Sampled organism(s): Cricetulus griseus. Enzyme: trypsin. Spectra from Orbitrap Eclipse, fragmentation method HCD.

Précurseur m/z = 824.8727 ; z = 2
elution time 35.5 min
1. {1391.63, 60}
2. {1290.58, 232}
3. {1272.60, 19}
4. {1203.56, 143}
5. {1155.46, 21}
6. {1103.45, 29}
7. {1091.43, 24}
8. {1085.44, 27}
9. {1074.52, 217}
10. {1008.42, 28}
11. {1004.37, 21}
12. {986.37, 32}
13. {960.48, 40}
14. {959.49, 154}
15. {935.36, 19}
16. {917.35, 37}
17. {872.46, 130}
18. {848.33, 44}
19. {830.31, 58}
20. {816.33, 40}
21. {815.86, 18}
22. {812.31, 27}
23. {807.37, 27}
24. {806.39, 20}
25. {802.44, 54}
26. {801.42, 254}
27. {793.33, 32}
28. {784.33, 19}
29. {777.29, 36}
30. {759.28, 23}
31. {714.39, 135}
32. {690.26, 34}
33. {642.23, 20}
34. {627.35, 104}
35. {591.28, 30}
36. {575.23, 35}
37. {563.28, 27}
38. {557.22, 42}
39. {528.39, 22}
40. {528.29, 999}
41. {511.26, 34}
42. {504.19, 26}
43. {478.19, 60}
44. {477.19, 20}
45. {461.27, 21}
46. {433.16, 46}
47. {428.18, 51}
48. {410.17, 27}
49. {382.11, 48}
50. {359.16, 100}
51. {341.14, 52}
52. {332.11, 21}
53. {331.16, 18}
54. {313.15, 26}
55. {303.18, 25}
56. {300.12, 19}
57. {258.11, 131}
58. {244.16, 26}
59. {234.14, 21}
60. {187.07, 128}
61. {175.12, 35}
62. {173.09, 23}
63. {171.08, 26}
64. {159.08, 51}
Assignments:
a2 159.08
internal AT 173.09
y1 175.12
b2 187.07
b3 258.11
y2 303.18
a4 331.16
internal SED 332.11
b4-18 341.14
b4 359.16
b5-18 428.18
internal TSED 433.16
y4-17 511.26
y4 528.29
b6-18 557.22
b6 575.23
y5 627.35
b7 690.26
y6 714.39
b8-18 759.28
b8 777.29
y7 801.42
precursor-18^2 815.86
b9-18 830.31
b9 848.33
y8 872.46
b10-18 917.35
b10 935.36
y9 959.49
b11-18 1004.37
y10 1074.52
b12-18 1103.45
y11 1203.56
y12 1290.58
y13 1391.63
Best candidate: DAATSEDSASSVPQQR (secure)
Monoisotopic mass: 1647.7336 Da
Mass error: -1.7 ppm
Matched intensity: 81%
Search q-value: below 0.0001
Order not fixed by the main ion series: D1-A2, P13-Q14